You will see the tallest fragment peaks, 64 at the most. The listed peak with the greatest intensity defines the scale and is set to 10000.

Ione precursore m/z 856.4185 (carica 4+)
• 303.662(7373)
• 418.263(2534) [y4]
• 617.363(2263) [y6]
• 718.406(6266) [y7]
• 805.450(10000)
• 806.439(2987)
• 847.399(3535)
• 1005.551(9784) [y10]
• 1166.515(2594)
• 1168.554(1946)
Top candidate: AQQSSSSQSNNNQPPKFEM(+15.99)TPISLSTAQTVAK
How sure: 60%
Lower-ranked matches: n/a

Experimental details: The sample material stems from Streptococcus mutans serotype C. The sample: material: cytoplasmic membrane; medium: Terleckyj defined medium; genotype: wild type. Digestion was done with trypsin. Instrument | Q Exactive HF.